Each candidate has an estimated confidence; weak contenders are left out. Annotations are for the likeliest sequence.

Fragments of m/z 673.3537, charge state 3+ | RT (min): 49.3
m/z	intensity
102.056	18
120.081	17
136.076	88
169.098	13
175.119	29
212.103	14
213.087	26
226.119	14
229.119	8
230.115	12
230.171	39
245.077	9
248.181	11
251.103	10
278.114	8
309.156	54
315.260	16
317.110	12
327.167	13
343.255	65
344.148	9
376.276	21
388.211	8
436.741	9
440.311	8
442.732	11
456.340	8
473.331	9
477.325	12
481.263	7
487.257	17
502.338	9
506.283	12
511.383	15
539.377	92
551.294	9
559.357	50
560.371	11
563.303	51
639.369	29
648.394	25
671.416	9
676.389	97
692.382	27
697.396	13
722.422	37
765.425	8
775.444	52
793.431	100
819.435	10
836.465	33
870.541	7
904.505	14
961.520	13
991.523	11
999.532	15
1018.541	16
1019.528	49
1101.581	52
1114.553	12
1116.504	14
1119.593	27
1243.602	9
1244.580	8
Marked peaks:
| m/z | ion |
|---|---|
| 102.06 | imm E |
| 120.08 | imm F |
| 136.08 | imm Y |
| 175.12 | y1 |
| 230.17 | whole tag |
| 344.15 | VED internal |
| 502.34 | y4 |
| 506.28 | b2 |
| 559.36 | y5 |
| 563.30 | b3 |
| 648.39 | a4 |
| 676.39 | b4 |
| 722.42 | y6 |
| 819.44 | y7-NH3 |
| 836.47 | y7 |
| 904.51 | b6 |
| 999.53 | y8 |
| 1019.53 | b7 |
| 1114.55 | y9 |
| 1243.60 | y10 |
Assignment: (tmt)-FEGIVEDYNYGTLLR - 99%
PTMs: a TMT 6/10/11-plex tag on the N-terminus; Elemental formula: C90[13C]4H141N20[15N]O28; Monoisotopic mass: 2017.0359 Da; Matched intensity: 41%; Residues the ladder does not order: F1-E2, T12-L14

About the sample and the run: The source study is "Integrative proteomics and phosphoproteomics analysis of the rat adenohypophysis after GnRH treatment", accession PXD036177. This sample is of Rattus norvegicus origin. Recorded for this sample: material: adenohypophysis; multiplexed conditions: negative control and GnRH (gonadorelin) treated. The proteins were cleaved with trypsin. The fragmentation method was HCD, and the measurements were made on Q Exactive HF.